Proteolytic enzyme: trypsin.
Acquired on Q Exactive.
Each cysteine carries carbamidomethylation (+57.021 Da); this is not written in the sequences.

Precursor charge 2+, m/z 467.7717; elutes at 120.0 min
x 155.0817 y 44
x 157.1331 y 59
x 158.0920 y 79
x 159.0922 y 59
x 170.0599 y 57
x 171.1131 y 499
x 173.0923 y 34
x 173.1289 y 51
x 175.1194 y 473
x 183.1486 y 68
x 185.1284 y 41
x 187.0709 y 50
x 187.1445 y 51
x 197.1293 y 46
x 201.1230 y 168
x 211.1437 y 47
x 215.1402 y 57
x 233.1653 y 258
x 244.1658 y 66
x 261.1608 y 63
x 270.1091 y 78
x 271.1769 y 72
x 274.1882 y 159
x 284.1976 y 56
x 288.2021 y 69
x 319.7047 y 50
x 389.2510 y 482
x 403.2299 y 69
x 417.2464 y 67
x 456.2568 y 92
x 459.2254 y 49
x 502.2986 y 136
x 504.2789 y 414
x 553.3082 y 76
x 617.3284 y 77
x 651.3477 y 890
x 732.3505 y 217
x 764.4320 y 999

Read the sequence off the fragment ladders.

For precursor m/z 467.7717 and charge 2+: neutral mass 933.529 Da.

From the C-terminus, the y series, with water plus one proton (19.018) as its origin:
y1 175.1194: +156.1016 = R
y2 288.2021: +113.0827 = L/I
y3 389.2510: +101.0489 = T
y4 504.2789: +115.0279 = D
y5 651.3477: +147.0688 = F
y6 764.4320: +113.0843 = L/I
From the last y ion up to MH+: 170.10 = a gap consistent with A + V, or G + L/I

In the b series, reading runs from the N-terminus and begins at a proton (1.007):
b2 171.1131: +170.1058 = a gap consistent with A + V, or G + L/I
b3 284.1976: +113.0845 = L/I

Result: [170.1058 Da]LFDTLR, incomplete where a mass is shown. Any L could be I.

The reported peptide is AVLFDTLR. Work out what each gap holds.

170.1058: AV, 170.106 by calculation
Peptide mass: 933.528 Da (calculated).

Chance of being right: 0.99
Peak annotations:
y1-17	158.09
b2	171.11
y1	175.12
int(TL-28)	187.14
int(TL-18)	197.13
int(TL)	215.14
int(LF-28)	233.17
int(LF)	261.16
y2-17	271.18
b3	284.20
y2	288.20
y3	389.25
y4	504.28
y5	651.35
y6	764.43